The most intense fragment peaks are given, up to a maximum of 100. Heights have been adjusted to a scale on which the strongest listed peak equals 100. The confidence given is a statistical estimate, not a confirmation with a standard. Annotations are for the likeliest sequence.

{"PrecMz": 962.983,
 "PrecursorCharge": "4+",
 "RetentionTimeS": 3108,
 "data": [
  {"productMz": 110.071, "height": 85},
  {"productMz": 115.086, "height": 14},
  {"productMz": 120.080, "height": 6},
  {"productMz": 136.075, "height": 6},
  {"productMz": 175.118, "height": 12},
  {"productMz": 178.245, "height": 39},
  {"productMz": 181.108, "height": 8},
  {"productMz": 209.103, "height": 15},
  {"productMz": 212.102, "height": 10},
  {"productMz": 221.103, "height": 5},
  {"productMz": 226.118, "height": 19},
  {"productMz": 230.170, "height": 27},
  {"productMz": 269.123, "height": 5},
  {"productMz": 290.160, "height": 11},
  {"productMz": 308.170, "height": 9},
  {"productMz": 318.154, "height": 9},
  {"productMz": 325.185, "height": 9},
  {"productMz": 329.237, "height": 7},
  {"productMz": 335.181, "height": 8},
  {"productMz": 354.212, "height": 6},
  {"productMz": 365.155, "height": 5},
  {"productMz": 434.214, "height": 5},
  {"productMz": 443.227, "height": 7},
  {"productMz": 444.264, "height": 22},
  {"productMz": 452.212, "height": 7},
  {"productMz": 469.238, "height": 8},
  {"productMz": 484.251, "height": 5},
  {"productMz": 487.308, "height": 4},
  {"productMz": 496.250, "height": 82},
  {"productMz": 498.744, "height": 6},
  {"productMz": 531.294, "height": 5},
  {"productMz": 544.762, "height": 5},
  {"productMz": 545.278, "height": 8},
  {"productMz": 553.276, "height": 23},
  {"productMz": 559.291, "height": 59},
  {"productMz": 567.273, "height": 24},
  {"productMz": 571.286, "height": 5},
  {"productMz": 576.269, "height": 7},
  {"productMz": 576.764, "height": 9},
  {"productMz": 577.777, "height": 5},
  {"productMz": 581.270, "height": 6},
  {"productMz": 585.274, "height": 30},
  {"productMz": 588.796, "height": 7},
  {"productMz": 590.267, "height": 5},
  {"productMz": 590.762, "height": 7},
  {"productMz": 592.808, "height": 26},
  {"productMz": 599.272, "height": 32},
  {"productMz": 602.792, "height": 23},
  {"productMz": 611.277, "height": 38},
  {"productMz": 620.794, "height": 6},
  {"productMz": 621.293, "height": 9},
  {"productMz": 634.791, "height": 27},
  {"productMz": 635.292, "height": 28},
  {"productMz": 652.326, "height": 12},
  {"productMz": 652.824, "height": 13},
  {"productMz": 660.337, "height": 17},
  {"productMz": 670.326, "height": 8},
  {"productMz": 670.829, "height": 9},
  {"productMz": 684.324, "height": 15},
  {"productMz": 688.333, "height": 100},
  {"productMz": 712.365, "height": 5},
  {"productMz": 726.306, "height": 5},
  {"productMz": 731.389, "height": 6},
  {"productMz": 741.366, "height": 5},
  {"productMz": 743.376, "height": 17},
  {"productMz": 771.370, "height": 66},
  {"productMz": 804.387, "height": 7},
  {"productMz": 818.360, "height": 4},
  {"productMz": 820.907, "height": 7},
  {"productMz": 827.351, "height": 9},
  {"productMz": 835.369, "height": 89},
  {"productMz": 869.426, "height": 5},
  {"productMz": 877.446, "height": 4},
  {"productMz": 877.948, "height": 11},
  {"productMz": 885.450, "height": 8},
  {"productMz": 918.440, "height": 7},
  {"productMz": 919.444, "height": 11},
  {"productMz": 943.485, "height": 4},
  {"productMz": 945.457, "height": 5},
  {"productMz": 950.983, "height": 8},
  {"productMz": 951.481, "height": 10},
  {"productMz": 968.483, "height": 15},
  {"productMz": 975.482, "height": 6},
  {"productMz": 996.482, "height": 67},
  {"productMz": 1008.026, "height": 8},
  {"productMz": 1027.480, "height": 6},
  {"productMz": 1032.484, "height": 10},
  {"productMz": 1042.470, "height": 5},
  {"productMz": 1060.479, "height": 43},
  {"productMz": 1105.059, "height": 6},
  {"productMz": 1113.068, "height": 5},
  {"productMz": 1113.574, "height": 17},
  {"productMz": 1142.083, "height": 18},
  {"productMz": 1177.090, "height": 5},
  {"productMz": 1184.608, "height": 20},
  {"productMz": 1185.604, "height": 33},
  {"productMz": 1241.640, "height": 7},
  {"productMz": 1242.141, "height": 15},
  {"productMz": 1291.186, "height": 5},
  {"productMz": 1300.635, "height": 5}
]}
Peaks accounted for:
110.07,imm H
120.08,imm F
136.08,imm Y
175.12,y1
181.11,internal HA-CO
209.10,internal HA
212.10,internal PN
226.12,internal PQ
230.17,cleaved tag
269.12,internal GPN
308.17,internal HAV
325.19,internal PNL
329.24,b1
434.21,internal PQHA
444.26,b2
496.25,y4
531.29,a3
559.29,b3
590.27,b8-H2O^2+
590.76,b8-NH3^2+
592.81,y8^2+
599.27,b8^2+
611.28,y5
634.79,b9^2+
635.29,b9^2+ isotope
660.34,a4
670.33,b4-H2O
684.32,b10^2+
688.33,b4
726.31,y6
771.37,b5-CH4SO
804.39,b13-NH3^2+
820.91,y12^2+
827.35,y7
835.37,b5
877.45,y13^2+
918.44,b15^2+
950.98,y14^2+
951.48,y14^2+ isotope
996.48,b7-CH4SO
1032.48,a7
1042.47,b7-H2O
1060.48,b7
1105.06,b18^2+
1113.07,y17^2+
1184.61,y8
1241.64,y20^2+
1242.14,y20^2+ isotope
Proposed sequence: (tmt)-VDDEM(ox)PQHAVLSGPNLFINNLN(deam)K(tmt)TDN(deam)GTYR
Match confidence: 70%
Other contenders: (tmt)-VDDEM(ox)PQHAVLSGPNLFINN(deam)LNK(tmt)TDN(deam)GTYR (prob. 15%); (tmt)-VDDEM(ox)PQHAVLSGPNLFIN(deam)NLNK(tmt)TDN(deam)GTYR (prob. 10%)
Positional isomers that this scan does not fully resolve.

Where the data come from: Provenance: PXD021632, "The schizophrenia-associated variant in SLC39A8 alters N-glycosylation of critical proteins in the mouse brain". The sample was taken from Mus musculus. Cortex lysed in SDS, S-trap tryptic digestion, N-glycopeptide enrichment by HILIC and multi-lectin (ConA, WGA, RCA120), PNGase F deglycosylation, TMT 10-plex labelling, high-pH fractionation into 15 fractions, Orbitrap Fusion Lumos LC-MS/MS. Conditions of this sample: material: cerebral cortex; time: adult; extract: N-glycopeptides (HILIC and multi-lectin enrichment, PNGase F deglycosylated); fraction: 9. Protease used: trypsin. Fragmentation was carried out by HCD, with Orbitrap Fusion Lumos as the instrument.